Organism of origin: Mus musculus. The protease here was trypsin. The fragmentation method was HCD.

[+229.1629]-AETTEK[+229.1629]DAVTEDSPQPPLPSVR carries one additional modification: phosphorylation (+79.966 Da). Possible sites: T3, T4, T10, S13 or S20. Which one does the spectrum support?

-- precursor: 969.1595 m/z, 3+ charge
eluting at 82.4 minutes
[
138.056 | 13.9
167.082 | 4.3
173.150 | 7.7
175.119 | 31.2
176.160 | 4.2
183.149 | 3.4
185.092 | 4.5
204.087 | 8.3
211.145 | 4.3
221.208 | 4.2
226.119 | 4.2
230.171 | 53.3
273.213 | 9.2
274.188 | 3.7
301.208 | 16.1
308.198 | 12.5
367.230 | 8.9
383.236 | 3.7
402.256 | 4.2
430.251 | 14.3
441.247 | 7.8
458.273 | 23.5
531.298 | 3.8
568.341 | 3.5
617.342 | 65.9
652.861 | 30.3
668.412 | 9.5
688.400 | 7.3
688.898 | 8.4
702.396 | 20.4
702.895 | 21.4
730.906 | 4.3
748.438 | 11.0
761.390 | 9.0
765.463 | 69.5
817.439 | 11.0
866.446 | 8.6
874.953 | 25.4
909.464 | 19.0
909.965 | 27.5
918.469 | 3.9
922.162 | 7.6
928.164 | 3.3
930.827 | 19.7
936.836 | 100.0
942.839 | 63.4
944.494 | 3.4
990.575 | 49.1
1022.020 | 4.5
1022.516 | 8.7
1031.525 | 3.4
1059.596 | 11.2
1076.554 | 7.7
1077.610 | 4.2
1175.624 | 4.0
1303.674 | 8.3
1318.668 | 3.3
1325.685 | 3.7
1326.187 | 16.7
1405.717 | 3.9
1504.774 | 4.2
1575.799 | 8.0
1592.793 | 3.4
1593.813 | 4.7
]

It sits on S13: [+229.1629]-AETTEK[+229.1629]DAVTEDS[+79.9663]PQPPLPSVR. Looking at b11(2+) at 817.439 and b12(2+) at 874.953, the match is with S13, not with T10. A modification at S13 accounts for y4 at 458.273, y7 at 765.463 and y9 at 990.575, whereas one at S20 does not. b7(2+) at 617.342, b8(2+) at 652.861 and b12(2+) at 874.953 will fit S13 but will not fit T4.

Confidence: almost certain, 99%
Identified fragments: 167.08 int(PS-18), 175.12 y1, 183.15 int(PL-28), 185.09 int(PS), 211.15 int(PL), 226.12 int(PQ), 230.17 whole tag, 273.21 a1, 274.19 y2, 301.21 b1, 308.20 int(PPL), 383.24 y7(2+), 402.26 a2, 430.25 b2, 441.25 y4-17, 458.27 y4, 531.30 b3, 617.34 b7(2+), 652.86 b8(2+), 668.41 y6, 702.40 b9(2+), 702.90 b9(2+) 13C, 748.44 y7-17, 761.39 b5, 765.46 y7, 817.44 b11(2+), 866.45 b12-17(2+), 874.95 b12(2+), 909.46 b13-98(2+), 909.97 b13-98(2+) 13C, 990.58 y9, 1022.02 b15-98(2+), 1022.52 b15-98(2+) 13C, 1059.60 y10-98, 1175.62 b18-98(2+), 1303.67 y12-98